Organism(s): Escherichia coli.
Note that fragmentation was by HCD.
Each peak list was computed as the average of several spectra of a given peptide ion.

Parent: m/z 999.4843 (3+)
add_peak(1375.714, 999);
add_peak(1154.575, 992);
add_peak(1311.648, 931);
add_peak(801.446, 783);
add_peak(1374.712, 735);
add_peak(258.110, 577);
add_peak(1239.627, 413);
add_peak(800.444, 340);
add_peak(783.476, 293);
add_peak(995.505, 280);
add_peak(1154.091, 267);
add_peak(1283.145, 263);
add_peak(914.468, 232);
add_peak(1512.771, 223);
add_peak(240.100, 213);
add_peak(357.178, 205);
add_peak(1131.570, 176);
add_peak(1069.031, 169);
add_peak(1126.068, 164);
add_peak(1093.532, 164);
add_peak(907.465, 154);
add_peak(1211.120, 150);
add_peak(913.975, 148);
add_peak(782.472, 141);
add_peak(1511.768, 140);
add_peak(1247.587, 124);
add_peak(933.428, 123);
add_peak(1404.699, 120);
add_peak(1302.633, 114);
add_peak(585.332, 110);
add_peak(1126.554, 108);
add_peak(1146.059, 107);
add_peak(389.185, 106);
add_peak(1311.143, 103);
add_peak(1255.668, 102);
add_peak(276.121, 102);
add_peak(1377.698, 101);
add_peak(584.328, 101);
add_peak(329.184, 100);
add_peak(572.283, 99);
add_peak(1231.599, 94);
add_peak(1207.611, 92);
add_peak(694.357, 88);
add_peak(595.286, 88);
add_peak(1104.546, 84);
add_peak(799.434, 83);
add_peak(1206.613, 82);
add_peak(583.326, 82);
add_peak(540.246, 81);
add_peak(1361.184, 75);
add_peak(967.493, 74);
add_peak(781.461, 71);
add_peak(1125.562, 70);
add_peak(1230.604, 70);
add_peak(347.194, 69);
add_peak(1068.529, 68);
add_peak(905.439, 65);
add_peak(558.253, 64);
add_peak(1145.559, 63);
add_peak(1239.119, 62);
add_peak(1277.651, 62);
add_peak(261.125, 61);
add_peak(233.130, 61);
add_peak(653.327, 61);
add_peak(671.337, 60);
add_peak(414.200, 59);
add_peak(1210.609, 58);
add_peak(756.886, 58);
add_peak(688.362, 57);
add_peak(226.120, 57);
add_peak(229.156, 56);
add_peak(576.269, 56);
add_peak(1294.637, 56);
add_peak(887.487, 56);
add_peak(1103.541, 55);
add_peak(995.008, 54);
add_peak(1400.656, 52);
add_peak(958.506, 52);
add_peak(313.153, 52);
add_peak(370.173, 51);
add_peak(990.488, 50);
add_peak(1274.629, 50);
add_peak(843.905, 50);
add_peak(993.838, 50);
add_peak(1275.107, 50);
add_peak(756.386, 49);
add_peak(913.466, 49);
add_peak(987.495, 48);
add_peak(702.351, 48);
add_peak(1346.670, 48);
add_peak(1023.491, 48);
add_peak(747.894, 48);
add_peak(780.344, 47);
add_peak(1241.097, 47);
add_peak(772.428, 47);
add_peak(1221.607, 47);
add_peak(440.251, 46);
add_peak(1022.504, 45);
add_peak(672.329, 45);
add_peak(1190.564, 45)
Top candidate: STSVGSGIGNFYSN(+0.98)LHPALADNVVYAADR (confidence 0.80); alternatively STSVGSGIGN(+0.98)FYSNLHPALADNVVYAADR (confidence 0.15)
Too few site-determining ions to place the modification firmly.
Protein match: Outer membrane protein assembly factor BamB (bamB, P77774) | Protein positions: 49-77 | Organism: Escherichia coli
Assigned peaks, taking the likeliest candidate: y5 595.29, y6 694.36, y8 907.47, y9 1022.50, y10 1093.53, y11 1206.61, y12 1277.65, y13 1374.71, y14 1511.77, y14^2 756.39, y17^2 913.98, y18^2 995.51, y19^2 1069.03, y20^2 1126.07, y21^2 1154.58, y22^2 1211.12, y23^2 1239.63, y25^2 1311.65, y26^2 1361.18, y27^2 1404.70, b3 276.12, b7 576.27, b25^2 1283.15, y14-NH3^2 747.89, y17-NH3^2 905.44, y21-H2O^2 1145.56, y21-NH3^2 1146.06, y23-H2O^2 1230.60, y25-H2O^2 1302.63, b3-H2O 258.11, b4-H2O 357.18, b5-H2O 414.20, b7-H2O 558.25, b8-H2O 671.34, b11-NH3 990.49, b25-NH3^2 1274.63, precursor-NH3^3 993.84, b8-H2O+i 672.33, y14^2+i 756.89, y17^2+i 914.47, y9+i 1023.49, y20^2+i 1126.55, y11+i 1207.61, y13+i 1375.71, y14+i 1512.77